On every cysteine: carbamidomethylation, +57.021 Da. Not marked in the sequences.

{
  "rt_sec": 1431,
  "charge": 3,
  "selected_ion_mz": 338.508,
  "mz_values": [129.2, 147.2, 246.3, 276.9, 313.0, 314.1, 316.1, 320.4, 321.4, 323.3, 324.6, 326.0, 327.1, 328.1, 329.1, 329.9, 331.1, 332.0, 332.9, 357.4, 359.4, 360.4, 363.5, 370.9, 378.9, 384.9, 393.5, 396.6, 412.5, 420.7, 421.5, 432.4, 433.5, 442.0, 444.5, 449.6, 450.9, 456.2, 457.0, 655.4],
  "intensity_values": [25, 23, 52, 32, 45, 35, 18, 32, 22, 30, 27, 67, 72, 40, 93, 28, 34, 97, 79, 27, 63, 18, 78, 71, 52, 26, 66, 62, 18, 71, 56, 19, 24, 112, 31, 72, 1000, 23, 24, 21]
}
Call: LDHECIVK
Est. probability: 99%
Also possible: none
PTMs: only the fixed ones | Theoretical neutral mass: 1012.5012 Da | Cleavages seen: 4 of 7 | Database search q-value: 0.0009 | Precursor neutral mass: 1012.502 Da | Order not shown by the fragments: D2-C5
Annotation: y1 = 147.2; y2 = 246.3; y3 = 359.4; y3 M+1 = 360.4; y7-H2O²⁺ or y7-NH3²⁺ = 442.0; y7²⁺ = 450.9; b5 = 655.4

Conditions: The sample is from Magallana gigas. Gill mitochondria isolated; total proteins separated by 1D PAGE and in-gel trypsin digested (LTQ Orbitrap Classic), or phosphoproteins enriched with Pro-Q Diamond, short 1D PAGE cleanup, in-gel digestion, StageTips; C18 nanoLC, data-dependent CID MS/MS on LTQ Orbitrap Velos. Recorded for this sample: material: gill mitochondria; extract: phosphoprotein-enriched mitochondrial proteins. The protease used was trypsin. Fragmentation method: CID. MS2 resolution: low (0.5 m/z tolerance).